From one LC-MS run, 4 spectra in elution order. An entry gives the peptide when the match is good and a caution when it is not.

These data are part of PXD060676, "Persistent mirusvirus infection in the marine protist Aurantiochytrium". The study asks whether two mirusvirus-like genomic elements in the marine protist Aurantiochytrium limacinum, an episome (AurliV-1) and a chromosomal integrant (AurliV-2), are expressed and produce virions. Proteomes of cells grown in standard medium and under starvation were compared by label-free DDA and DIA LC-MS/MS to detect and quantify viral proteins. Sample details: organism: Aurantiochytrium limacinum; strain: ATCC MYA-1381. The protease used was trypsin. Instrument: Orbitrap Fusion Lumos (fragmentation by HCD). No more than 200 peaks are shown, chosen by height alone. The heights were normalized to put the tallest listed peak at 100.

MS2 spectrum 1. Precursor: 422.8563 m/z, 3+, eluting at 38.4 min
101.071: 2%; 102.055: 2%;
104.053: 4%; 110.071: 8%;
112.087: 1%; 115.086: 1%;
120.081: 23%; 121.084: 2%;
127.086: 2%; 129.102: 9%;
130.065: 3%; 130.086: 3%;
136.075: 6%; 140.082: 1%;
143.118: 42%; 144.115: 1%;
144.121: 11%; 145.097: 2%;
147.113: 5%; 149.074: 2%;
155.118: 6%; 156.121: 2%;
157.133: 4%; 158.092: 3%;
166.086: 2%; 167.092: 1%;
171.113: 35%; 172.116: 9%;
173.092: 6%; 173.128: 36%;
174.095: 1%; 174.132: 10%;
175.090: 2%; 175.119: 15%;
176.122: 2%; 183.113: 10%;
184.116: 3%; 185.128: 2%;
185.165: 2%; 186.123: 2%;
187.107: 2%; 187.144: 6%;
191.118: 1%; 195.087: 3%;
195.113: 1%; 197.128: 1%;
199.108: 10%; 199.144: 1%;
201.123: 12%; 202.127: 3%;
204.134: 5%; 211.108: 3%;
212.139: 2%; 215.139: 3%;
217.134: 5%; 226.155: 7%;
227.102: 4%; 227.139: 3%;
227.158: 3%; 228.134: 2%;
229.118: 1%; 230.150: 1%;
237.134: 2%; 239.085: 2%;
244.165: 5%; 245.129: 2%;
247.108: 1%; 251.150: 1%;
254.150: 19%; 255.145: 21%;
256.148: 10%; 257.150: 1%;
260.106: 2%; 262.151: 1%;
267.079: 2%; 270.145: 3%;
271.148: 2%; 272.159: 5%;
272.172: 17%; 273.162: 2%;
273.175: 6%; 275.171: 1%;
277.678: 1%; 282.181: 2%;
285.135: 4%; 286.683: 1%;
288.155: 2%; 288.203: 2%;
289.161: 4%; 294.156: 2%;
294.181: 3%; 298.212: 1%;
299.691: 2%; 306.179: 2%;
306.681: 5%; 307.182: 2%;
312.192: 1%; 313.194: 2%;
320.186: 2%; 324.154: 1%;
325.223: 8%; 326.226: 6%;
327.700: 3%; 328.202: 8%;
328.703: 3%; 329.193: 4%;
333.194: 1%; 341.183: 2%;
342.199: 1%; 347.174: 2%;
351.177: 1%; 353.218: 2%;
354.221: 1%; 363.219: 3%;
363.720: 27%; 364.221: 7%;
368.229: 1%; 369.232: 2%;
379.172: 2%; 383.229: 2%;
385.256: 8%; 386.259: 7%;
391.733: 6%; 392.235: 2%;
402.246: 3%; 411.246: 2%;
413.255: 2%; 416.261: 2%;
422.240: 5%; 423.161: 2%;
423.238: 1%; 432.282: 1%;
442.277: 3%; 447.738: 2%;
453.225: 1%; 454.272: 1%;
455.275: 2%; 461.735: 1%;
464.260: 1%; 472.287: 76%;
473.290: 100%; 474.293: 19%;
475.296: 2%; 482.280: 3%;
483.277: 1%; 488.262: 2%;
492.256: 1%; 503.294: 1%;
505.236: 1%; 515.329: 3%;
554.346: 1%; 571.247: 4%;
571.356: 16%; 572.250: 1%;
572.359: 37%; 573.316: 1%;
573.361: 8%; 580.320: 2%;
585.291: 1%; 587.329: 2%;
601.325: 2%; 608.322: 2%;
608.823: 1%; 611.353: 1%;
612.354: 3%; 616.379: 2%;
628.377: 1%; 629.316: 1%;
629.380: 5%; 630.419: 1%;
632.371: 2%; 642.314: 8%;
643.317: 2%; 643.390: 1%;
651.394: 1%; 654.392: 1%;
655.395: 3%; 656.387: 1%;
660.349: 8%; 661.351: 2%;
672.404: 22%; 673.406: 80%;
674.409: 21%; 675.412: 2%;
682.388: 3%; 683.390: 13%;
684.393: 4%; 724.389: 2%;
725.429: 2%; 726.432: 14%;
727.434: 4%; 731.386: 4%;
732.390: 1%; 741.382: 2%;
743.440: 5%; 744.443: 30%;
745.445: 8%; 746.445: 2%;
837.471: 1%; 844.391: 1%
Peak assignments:
101.071	immonium Q
104.053	immonium M
110.071	immonium H
112.087	immonium R-NH3
136.075	immonium Y
158.092	y1-NH3
175.119	y1
176.122	y1 isotope
260.106	b2
379.172	y10³⁺
411.246	y3
482.280	y4
585.291	y5
642.314	y6
643.317	y6 isotope
741.382	y7
844.391	y8
Ranking:
1. MQYCVGCAVHR - 30%
2. anything else - 70%

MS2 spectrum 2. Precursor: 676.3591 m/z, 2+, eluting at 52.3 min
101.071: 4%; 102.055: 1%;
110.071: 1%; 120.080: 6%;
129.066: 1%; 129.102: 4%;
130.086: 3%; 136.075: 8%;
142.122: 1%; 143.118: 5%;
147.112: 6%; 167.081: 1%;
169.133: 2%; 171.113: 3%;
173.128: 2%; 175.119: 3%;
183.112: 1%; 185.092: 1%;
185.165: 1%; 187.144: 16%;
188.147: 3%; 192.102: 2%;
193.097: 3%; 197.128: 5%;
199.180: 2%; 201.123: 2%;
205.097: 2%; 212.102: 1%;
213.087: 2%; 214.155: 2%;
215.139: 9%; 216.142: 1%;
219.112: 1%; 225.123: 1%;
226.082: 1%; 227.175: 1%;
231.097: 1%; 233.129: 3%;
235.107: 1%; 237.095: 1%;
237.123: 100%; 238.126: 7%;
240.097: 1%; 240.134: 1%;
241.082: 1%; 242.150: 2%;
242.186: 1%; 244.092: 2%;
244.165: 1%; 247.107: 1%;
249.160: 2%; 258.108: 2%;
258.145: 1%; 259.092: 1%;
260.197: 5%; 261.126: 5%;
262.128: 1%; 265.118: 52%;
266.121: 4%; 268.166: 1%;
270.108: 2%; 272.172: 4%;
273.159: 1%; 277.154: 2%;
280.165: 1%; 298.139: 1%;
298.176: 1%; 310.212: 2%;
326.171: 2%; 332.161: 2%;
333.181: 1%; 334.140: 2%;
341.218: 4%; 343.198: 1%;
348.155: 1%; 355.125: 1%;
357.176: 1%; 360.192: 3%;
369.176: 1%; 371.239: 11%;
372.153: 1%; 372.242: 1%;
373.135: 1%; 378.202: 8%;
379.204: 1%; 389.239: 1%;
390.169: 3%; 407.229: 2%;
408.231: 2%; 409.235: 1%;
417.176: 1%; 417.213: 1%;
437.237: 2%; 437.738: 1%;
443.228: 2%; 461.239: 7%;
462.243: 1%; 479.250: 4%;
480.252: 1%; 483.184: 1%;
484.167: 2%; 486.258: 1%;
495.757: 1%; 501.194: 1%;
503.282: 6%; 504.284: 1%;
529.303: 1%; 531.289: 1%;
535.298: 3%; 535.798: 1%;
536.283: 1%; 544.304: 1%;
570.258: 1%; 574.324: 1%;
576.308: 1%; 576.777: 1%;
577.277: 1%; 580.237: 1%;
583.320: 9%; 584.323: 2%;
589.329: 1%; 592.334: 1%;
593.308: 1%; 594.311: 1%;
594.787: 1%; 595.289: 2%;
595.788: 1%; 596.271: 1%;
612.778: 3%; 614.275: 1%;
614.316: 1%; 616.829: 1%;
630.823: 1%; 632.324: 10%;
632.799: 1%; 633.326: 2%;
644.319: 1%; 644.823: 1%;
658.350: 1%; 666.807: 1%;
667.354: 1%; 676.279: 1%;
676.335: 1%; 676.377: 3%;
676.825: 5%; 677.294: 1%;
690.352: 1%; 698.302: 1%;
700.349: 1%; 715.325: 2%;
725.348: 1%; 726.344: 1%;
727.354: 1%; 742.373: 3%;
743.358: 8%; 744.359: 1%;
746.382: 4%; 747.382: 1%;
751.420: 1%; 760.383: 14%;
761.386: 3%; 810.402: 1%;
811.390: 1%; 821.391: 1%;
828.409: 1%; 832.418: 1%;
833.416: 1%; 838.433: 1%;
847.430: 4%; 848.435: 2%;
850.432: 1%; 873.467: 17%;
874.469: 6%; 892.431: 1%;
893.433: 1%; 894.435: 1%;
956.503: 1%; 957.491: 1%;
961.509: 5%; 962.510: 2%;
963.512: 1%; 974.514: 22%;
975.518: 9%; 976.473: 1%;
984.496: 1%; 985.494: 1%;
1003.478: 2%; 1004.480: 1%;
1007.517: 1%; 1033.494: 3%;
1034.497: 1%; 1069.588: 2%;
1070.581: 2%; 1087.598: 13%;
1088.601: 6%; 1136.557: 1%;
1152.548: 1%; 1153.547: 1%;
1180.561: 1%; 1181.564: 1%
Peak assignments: no assignments
Ranking: no reliable match

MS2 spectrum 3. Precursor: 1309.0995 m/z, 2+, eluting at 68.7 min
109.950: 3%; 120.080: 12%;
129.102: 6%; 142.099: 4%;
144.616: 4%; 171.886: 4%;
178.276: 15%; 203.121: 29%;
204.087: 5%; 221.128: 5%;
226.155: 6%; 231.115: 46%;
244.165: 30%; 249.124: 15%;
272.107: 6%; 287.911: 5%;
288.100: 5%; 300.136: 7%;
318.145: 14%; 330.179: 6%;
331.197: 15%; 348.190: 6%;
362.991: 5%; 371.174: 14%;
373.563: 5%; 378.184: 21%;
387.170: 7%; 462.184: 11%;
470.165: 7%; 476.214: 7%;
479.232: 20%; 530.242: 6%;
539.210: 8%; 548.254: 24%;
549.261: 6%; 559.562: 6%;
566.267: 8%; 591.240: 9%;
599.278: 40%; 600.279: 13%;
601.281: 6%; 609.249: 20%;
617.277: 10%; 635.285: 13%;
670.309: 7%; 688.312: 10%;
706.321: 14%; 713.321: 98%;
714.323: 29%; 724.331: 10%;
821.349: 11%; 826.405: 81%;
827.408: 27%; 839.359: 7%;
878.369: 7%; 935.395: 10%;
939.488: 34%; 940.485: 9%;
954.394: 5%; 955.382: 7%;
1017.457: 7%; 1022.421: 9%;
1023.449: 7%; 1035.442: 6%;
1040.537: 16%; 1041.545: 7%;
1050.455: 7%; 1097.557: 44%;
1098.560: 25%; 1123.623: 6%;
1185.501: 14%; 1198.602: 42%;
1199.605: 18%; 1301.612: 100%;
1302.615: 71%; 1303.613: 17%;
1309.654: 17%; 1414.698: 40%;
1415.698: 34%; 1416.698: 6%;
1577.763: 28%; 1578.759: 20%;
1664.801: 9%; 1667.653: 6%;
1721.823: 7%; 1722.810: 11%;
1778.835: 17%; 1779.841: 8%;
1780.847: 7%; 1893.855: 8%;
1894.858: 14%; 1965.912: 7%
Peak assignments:
120.080	immonium F
129.102	y1-H2O
203.121	a2
221.128	internal-FT-CO
226.155	y2-H2O
231.115	b2
244.165	y2
249.124	internal-FT
300.136	internal-ICT-H2O
318.145	internal-ICT
330.179	internal-VFT-H2O
331.197	y3
348.190	internal-VFT
378.184	b3
479.232	b4
548.254	b5-H2O
549.261	b5-H2O isotope
566.267	b5
599.278	y6
600.279	y6 isotope
601.281	y6 2nd isotope
635.285	b6-H2O
706.321	b7-H2O
713.321	y7
714.323	y7 isotope
724.331	b7
821.349	b8-H2O
826.405	y8
827.408	y8 isotope
839.359	b8
878.369	b9-H2O
935.395	b10-H2O
939.488	y9
940.485	y9 isotope
1017.457	y21-H2O²⁺
1022.421	b11-H2O
1040.537	y10
1041.545	y10 isotope
1097.557	y11
1098.560	y11 isotope
1198.602	y12
1199.605	y12 isotope
1301.612	y13
1302.615	y13 isotope
1303.613	y13 2nd isotope
1414.698	y14
1415.698	y14 isotope
1416.698	y14 2nd isotope
1577.763	y15
1578.759	y15 isotope
1664.801	y16
1721.823	y17
1778.835	y18
1779.841	y18 isotope
1780.847	y18 2nd isotope
1893.855	y19
1894.858	y19 isotope
Ranking:
1. MVFTSSADGGSYICTGTLLNN(-17.03)GNSPK - 35%
2. MVFTSSADGGSYICTGTLLNNGN(-17.03)SPK - 35%
3. anything else - 30%
Same sequence; the site is what is uncertain.

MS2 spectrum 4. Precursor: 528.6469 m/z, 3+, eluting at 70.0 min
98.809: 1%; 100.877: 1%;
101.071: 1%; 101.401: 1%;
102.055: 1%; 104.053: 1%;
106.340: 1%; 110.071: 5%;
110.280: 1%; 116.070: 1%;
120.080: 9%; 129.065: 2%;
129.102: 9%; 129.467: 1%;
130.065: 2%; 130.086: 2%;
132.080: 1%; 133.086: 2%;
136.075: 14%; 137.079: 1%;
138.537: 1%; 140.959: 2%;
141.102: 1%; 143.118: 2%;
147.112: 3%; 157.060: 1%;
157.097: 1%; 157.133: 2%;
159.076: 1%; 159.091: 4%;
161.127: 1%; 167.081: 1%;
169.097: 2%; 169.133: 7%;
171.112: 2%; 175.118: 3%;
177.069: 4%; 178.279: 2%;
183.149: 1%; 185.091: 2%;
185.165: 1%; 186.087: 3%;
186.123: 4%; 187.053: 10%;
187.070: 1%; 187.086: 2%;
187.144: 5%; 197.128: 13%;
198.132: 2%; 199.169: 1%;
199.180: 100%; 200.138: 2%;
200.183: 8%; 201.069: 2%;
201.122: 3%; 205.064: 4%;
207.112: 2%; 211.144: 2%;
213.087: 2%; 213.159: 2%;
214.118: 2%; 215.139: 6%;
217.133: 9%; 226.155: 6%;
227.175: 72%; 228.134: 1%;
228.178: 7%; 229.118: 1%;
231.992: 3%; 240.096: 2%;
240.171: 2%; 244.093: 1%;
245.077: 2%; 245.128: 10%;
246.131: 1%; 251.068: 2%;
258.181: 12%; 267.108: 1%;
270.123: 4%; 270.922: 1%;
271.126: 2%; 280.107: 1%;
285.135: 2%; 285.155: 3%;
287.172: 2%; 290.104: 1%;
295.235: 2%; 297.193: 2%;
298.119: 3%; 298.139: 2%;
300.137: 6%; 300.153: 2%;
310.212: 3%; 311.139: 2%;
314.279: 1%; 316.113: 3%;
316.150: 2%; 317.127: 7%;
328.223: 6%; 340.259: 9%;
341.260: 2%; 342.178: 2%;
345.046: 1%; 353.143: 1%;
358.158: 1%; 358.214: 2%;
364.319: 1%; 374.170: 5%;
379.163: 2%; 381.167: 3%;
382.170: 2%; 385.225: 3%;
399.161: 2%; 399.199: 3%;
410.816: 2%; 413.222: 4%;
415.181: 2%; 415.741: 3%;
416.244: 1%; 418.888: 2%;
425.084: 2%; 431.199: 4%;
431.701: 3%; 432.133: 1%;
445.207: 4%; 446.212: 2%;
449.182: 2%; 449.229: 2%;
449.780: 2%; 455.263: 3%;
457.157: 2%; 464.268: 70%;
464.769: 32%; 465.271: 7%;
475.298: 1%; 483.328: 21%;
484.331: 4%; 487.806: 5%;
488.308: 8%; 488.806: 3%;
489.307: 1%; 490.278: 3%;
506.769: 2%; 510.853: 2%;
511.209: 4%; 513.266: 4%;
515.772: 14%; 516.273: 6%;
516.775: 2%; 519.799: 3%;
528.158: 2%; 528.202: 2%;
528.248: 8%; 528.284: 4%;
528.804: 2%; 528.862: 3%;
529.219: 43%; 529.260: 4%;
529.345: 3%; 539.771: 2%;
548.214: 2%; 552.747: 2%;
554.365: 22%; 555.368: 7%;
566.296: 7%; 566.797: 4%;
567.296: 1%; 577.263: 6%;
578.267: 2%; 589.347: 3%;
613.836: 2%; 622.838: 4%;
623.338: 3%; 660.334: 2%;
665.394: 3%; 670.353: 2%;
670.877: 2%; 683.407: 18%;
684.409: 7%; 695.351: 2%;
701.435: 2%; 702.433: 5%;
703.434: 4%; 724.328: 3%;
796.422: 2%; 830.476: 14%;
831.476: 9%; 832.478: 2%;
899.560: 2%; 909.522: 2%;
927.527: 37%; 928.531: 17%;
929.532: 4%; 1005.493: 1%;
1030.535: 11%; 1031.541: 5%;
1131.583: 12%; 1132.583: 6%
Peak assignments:
102.055	immonium E
120.080	immonium F
129.102	y1-H2O
130.086	y1-NH3
141.102	internal-AP-CO
147.112	y1
169.097	internal-AP
177.069	internal-TC-CO
187.053	internal-TC-H2O
187.144	internal-LT-CO
197.128	internal-LT-H2O
198.132	internal-LT-H2O isotope
199.180	a2
200.183	a2 isotope
201.069	internal-CP
205.064	internal-TC
215.139	internal-LT
217.133	internal-PF-CO
226.155	y2-H2O
227.175	b2
228.178	b2 isotope
240.171	internal-PK(+14.02)
245.128	internal-PF
246.131	internal-PF isotope
298.139	internal-EAP
310.212	internal-LLT-H2O
328.223	internal-LLT
340.259	b3
341.260	b3 isotope
374.170	internal-PFE
415.741	y7²⁺
416.244	y7²⁺ isotope
445.207	internal-PFEA
446.212	internal-PFEA isotope
449.182	internal-TCPF
455.263	y8-H2O²⁺
464.268	y8²⁺
464.769	y8²⁺ isotope
465.271	y8²⁺ 2nd isotope
483.328	y4
484.331	y4 isotope
506.769	y9-H2O²⁺
515.772	y9²⁺
516.273	y9²⁺ isotope
516.775	y9²⁺ 2nd isotope
554.365	y5
555.368	y5 isotope
566.296	y10²⁺
566.797	y10²⁺ isotope
567.296	y10²⁺ 2nd isotope
613.836	y11-H2O²⁺
622.838	y11²⁺
623.338	y11²⁺ isotope
665.394	y6-H2O
683.407	y6
684.409	y6 isotope
830.476	y7
831.476	y7 isotope
832.478	y7 2nd isotope
909.522	y8-H2O
927.527	y8
928.531	y8 isotope
929.532	y8 2nd isotope
1030.535	y9
1031.541	y9 isotope
1131.583	y10
1132.583	y10 isotope
Ranking:
1. ILLLTCPFEAPK(+14.02)PK - 80%
2. anything else - 20%